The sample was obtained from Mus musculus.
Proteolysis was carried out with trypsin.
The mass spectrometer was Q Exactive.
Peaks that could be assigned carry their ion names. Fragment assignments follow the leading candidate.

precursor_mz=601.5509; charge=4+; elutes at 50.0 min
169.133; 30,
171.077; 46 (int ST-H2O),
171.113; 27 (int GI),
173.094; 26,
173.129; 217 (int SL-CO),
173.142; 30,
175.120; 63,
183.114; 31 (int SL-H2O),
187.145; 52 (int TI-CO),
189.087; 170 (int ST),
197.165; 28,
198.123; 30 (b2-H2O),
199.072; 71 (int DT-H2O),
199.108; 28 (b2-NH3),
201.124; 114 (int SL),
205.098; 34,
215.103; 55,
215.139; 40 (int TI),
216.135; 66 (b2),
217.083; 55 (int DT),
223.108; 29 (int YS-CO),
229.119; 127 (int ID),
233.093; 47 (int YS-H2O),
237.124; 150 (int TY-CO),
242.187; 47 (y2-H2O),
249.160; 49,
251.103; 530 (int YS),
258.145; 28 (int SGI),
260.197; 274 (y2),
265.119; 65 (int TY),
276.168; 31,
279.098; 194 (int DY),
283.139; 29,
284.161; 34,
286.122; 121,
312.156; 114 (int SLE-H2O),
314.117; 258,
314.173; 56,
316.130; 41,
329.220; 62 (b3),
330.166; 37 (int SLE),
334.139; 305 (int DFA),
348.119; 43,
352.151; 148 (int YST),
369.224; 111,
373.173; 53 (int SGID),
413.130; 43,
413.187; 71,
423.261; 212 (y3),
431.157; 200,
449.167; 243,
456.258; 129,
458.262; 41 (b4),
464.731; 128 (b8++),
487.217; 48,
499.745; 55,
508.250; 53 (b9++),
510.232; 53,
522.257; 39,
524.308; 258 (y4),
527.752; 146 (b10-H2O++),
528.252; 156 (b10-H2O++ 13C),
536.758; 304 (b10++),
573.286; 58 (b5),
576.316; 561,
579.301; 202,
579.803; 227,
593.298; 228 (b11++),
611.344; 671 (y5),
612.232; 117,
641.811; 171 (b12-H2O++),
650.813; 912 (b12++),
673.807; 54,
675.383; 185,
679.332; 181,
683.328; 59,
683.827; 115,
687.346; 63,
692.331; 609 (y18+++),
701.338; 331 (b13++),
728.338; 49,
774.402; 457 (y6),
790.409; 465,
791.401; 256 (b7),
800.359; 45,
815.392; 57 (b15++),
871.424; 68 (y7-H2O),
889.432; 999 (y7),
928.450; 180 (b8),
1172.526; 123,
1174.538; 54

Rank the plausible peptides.
KSLEDFAHSGIDTIDYSTYLK
Chance of being right: 0.99

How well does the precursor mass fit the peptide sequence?
Error in ppm: +4.3 (calculated m/z 601.5483).